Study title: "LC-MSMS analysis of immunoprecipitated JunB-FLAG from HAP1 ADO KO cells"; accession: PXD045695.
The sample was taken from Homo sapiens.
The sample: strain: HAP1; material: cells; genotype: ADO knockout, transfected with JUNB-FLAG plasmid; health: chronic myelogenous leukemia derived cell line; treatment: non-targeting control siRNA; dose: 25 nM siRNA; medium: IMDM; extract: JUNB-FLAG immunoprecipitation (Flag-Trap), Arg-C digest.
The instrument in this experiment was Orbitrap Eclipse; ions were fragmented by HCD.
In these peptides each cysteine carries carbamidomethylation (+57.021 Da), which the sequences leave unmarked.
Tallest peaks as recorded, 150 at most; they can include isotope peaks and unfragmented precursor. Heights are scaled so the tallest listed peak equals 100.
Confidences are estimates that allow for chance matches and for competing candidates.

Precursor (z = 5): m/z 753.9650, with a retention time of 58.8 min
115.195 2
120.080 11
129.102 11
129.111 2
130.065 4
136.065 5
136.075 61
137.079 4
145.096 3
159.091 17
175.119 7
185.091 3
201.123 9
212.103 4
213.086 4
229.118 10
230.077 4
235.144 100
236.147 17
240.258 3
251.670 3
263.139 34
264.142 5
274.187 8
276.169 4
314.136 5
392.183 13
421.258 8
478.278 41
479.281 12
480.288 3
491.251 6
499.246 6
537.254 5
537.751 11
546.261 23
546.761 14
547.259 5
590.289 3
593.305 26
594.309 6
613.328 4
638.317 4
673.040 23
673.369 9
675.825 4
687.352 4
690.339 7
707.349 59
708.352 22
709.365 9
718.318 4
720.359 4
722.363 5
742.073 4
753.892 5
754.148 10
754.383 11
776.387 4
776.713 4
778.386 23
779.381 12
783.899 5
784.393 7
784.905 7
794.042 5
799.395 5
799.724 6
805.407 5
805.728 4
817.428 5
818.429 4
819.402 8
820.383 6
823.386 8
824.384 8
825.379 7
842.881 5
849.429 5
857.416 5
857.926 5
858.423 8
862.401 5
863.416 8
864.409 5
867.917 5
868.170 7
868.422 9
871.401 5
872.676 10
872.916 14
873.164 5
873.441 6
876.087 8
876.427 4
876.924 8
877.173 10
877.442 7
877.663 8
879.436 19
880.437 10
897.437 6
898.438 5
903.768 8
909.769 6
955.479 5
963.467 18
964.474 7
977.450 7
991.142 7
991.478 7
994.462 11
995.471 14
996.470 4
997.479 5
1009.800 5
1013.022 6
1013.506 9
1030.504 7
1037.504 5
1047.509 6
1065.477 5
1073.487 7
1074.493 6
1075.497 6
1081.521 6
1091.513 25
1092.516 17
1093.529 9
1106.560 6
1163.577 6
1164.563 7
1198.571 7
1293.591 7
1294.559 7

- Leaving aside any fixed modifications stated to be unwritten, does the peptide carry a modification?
  Nope.

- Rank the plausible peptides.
  YVEVFKSNNVEMDWVLKHTGPNSPDTANDGFVR
Certainty: confident, 99%

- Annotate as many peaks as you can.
  F immonium 120.08, Y immonium 136.08, Y immonium 13C 137.08, W immonium 159.09, y_1 175.12, internal SP 185.09, internal VE-CO 201.12, internal PN 212.10, internal PD 213.09, internal VE 229.12, internal ND 230.08, a_2 235.14, a_2 13C 236.15, b_2 263.14, b_2 13C 264.14, y_2 274.19, internal FK 276.17, internal PDT 314.14, b_3 392.18, y_3 421.26, y_4 478.28, y_4 13C 479.28, y_4 13C2 480.29, b_4 491.25, y_10-H2O^2 537.25, y_10-NH3^2 537.75, y_10^2 546.26, y_10^2 13C 546.76, y_10^2 13C2 547.26, y_5 593.31, y_5 13C 594.31, b_5 638.32, y_6 707.35, y_6 13C 708.35, y_7 778.39, y_16^2 842.88, y_8-NH3 862.40, b_22^3 863.42, b_14^2 871.40, y_8 879.44, y_8 13C 880.44, y_18^2 963.47, y_9-NH3 977.45, y_9 994.46, y_9 13C 995.47, y_9 13C2 996.47, y_9 13C3 997.48, y_19^2 1013.02, y_10-H2O 1073.49, y_10-H2O 13C 1074.49, y_10-H2O 13C2 1075.50, b_9 1081.52, y_10 1091.51, y_10 13C 1092.52, y_10 13C2 1093.53, y_21^2 1163.58, y_23^2 1293.59

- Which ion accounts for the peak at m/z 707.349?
  The ion observed at m/z 707.349 is y_6. It represents the last 6 residues (NDGFVR), charge 1+.

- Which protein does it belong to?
  Heterogeneous nuclear ribonucleoprotein H (HNRNPH1, P31943), residues 82 to 114.